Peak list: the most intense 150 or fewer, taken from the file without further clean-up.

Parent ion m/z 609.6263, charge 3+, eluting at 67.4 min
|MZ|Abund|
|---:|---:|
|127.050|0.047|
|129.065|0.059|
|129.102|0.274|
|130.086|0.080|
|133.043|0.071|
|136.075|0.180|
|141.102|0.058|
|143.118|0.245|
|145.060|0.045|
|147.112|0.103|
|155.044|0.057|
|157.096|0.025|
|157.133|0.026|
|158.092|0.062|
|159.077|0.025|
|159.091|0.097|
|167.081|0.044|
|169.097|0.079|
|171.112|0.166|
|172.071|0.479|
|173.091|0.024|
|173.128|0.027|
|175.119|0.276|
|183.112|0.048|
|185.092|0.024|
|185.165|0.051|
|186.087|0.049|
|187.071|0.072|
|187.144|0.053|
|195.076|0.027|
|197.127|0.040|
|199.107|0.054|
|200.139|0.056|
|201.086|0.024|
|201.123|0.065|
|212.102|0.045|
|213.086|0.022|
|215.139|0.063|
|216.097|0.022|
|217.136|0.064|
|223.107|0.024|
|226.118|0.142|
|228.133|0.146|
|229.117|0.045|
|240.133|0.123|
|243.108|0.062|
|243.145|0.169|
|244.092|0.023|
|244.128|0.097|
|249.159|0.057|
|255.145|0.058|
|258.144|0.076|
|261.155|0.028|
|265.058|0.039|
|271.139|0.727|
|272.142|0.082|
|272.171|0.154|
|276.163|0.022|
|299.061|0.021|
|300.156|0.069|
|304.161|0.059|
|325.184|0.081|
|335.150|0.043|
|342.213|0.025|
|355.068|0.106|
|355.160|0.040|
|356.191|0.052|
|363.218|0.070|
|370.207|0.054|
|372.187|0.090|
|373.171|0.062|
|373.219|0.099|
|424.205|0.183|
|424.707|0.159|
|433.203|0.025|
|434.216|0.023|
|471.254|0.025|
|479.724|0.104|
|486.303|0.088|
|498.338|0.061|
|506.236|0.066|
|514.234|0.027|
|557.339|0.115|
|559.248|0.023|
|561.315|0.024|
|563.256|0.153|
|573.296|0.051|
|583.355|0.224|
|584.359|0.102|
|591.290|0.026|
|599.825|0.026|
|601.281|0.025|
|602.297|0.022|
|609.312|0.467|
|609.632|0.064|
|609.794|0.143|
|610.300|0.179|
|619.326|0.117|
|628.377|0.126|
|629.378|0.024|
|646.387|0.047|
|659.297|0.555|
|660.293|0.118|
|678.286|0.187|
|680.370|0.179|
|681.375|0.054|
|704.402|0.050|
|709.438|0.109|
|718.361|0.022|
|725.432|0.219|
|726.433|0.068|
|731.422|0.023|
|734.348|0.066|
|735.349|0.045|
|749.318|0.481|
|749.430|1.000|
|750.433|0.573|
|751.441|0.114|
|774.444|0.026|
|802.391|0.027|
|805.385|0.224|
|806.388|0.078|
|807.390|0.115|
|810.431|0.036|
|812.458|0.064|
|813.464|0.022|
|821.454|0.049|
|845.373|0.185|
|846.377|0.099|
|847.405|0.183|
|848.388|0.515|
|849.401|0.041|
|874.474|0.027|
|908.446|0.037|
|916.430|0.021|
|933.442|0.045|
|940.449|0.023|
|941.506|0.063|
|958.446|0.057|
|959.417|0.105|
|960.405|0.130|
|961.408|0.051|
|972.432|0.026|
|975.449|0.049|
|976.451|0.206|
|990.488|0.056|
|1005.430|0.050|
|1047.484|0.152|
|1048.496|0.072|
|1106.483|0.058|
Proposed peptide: GLC(cam)SGPGAGEESPAATLPR, probability 85%; else something else, probability 15%
PTMs: carbamidomethylation on C3 | Matched intensity: 12% | Cleavages seen: 9 of 18 | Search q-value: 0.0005 | Protein's organism: Mus musculus
What each peak is:
175.119: y1
272.171: y2
486.303: y4
557.339: y5
628.377: y6
725.432: y7
363.218: y7^2
812.458: y8
941.506: y9
471.254: y9^2
171.112: b2
158.092: y1-NH3
255.145: y2-NH3
591.290: y12-NH3^2
143.118: a2
133.043: immonium C(cam)
629.378: y6+i
726.433: y7+i
813.464: y8+i

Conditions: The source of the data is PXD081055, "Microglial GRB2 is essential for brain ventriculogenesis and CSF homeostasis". The biological source of the sample is Mus musculus. Sample details: material: whole brain; genotype: wild type (Grb2 fl/fl control). Cleaved with trypsin. The spectra come from Q Exactive Plus, and fragmentation was by HCD.